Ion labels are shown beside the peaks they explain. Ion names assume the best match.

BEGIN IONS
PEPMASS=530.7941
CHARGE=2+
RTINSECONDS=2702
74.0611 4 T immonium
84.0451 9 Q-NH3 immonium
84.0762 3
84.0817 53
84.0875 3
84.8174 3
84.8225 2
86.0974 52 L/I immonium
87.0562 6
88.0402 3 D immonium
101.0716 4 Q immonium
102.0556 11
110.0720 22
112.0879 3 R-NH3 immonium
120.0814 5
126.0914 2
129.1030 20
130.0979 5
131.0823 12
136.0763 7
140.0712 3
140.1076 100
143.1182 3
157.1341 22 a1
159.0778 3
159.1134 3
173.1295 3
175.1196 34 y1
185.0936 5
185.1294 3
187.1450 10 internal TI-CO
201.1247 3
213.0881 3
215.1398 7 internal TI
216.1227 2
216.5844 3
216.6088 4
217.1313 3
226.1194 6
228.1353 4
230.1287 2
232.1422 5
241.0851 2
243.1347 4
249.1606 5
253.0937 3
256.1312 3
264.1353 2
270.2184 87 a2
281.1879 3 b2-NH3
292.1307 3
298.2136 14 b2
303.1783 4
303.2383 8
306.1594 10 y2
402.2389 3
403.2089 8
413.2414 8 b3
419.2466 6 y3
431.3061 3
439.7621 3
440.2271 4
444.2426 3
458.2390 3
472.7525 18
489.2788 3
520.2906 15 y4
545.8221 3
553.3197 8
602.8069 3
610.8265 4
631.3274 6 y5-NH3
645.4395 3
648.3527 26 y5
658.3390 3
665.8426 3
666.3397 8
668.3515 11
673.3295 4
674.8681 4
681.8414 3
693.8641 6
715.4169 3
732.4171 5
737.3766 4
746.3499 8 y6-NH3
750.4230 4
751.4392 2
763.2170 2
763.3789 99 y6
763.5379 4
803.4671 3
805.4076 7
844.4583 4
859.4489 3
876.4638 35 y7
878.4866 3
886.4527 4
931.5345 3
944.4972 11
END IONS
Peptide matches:
- K(prop)LDQTIMR (85%)
Mods: propionylation on K1; Molecular formula: C45H81N13O14S; Theoretical neutral mass: 1059.5747 Da; Matched intensity: 47%; Cleavages seen: 7 of 7; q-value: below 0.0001; Measured neutral mass: 1059.574 Da; Order not fixed by the main ion series: none

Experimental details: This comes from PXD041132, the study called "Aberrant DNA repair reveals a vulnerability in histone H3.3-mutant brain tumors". In terms of species, the sample is from Homo sapiens. Experimental condition: strain: U2OS; material: cells (histone gel bands from total extract). For digestion, trypsin was used. Mass spectrometer: Q Exactive HF. Fragmentation method: HCD.